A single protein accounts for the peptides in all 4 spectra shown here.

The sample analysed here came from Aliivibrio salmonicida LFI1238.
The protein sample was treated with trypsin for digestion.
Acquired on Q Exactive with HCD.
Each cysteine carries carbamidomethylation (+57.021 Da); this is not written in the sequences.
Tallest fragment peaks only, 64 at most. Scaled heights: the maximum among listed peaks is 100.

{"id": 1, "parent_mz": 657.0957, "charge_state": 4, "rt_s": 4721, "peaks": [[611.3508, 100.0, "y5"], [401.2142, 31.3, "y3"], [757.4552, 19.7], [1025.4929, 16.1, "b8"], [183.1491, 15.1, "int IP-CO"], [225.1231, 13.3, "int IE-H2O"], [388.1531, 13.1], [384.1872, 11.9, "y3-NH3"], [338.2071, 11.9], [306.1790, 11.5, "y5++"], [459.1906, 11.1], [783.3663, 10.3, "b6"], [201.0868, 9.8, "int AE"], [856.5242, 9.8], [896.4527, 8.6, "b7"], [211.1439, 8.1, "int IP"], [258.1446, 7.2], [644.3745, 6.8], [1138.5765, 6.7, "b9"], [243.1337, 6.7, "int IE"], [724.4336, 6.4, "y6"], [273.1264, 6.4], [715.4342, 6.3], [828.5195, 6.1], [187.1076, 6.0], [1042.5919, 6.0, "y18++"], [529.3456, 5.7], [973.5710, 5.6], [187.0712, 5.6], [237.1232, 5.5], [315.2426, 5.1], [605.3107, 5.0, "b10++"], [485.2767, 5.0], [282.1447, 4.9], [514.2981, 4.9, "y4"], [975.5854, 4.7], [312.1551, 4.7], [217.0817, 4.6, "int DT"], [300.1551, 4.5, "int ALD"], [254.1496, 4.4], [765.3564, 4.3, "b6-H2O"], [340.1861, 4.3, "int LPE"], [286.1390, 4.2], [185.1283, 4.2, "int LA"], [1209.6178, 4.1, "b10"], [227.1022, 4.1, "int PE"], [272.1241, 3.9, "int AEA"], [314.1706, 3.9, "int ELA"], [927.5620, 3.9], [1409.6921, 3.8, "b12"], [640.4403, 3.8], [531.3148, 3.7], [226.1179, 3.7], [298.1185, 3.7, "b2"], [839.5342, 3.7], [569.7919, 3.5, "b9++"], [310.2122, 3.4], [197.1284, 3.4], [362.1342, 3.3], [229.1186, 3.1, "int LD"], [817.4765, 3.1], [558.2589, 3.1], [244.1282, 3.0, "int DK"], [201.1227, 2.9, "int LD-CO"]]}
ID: [-17.0265]-QWEDKIIELAEALDTYIPLPER
Confidence: 90%

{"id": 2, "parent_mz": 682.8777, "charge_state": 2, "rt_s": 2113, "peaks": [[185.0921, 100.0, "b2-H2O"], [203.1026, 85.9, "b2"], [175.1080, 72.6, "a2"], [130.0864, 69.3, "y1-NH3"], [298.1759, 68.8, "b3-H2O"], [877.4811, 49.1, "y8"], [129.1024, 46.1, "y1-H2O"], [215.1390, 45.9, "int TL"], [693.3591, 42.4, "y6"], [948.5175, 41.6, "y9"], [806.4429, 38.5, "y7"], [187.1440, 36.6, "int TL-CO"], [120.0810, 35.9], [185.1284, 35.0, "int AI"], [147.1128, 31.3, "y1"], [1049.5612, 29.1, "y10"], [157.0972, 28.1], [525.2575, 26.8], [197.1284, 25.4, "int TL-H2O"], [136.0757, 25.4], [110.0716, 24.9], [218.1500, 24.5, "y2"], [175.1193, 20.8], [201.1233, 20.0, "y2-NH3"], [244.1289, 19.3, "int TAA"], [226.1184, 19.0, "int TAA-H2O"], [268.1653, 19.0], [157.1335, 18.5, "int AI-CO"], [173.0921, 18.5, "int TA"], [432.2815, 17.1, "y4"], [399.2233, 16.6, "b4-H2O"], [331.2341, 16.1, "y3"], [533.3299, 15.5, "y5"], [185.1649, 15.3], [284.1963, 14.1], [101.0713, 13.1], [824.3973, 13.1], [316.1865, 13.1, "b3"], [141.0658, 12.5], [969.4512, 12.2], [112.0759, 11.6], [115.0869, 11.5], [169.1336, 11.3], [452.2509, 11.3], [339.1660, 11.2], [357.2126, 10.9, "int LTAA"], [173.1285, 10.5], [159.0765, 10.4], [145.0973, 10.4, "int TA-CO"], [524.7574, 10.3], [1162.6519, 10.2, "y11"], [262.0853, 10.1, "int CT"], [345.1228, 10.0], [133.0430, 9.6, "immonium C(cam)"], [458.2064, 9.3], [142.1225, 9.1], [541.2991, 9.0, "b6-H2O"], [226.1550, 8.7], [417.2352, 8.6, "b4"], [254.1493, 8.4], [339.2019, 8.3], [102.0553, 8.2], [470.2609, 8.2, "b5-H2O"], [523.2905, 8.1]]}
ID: TTLTAAICTTLAK
Confidence: 99%

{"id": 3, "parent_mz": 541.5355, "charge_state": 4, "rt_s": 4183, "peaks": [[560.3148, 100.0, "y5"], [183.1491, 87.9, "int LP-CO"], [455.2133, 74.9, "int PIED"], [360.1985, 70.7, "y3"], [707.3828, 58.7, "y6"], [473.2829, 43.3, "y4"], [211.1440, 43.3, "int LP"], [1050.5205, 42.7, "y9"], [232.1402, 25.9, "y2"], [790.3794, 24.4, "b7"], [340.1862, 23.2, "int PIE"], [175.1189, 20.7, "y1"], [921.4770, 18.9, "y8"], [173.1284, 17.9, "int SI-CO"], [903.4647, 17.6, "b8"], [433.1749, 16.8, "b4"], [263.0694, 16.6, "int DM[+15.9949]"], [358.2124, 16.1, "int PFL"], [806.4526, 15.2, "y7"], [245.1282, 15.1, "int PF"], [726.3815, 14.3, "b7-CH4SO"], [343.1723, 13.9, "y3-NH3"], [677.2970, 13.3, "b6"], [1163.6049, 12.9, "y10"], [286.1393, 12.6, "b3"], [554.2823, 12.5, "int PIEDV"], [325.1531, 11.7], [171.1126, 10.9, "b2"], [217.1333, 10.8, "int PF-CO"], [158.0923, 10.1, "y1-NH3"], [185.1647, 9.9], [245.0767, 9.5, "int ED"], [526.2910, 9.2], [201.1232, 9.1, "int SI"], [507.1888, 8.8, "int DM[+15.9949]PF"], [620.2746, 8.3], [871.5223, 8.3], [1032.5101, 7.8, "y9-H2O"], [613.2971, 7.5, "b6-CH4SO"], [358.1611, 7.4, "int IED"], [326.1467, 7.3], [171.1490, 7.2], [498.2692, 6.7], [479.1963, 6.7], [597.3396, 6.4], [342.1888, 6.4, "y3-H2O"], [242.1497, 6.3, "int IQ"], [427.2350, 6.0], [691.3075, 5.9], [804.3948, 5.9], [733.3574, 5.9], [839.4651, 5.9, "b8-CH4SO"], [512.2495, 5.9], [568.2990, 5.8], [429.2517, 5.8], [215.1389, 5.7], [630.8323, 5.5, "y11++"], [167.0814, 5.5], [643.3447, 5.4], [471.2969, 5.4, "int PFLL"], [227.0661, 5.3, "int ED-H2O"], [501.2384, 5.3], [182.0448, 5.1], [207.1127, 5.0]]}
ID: AVDM[+15.9949]PFLLPIEDVFSIQGR
Confidence: 99%

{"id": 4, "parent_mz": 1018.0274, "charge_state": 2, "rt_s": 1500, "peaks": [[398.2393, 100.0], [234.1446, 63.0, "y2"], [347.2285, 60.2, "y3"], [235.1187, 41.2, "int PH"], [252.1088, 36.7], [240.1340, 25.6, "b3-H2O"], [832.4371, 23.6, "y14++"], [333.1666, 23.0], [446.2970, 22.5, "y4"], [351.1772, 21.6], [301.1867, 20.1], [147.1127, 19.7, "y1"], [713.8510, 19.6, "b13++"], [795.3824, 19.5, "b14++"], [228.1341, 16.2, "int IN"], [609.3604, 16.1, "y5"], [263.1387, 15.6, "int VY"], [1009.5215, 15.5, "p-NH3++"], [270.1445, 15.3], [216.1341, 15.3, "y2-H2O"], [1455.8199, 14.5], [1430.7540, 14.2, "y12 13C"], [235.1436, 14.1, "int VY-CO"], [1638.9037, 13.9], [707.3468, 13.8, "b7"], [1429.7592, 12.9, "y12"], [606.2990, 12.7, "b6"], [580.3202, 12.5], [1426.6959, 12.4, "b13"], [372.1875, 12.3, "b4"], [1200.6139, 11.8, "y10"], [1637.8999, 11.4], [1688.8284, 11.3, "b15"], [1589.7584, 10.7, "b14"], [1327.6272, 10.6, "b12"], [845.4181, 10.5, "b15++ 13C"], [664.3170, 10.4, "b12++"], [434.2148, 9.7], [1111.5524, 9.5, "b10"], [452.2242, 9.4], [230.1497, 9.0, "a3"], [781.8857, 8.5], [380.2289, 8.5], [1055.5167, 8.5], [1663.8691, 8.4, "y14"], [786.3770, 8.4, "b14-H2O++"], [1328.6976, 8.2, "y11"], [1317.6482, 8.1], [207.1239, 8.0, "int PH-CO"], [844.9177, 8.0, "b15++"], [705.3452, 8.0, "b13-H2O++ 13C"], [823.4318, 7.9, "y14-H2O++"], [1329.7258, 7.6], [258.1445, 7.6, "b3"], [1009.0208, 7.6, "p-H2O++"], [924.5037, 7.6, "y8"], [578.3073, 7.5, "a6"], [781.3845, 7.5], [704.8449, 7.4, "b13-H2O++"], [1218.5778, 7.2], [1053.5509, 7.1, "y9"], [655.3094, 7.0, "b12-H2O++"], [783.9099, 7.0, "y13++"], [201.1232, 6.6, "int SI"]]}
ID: GSINPHTKFESEVYVLSK
Confidence: 99%
Probably mixed in: HNVTKPVVSYIAGVTAPPGK/2 at m/z 1018.07, with b2 252.11, y3 301.19, b3 351.18, y4 398.24, b4 452.22, b5 580.32, y15 1455.82, b16 1637.90

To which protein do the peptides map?
Elongation factor Tu (tuf, B6ENS0).

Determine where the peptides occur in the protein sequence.
TTLTAAICTTLAK (26-38), QWEDKIIELAEALDTYIPLPER (184-205), AVDMPFLLPIEDVFSIQGR (206-224), GSINPHTKFESEVYVLSK (297-314).

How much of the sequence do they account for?
18% (72 of 394 residues).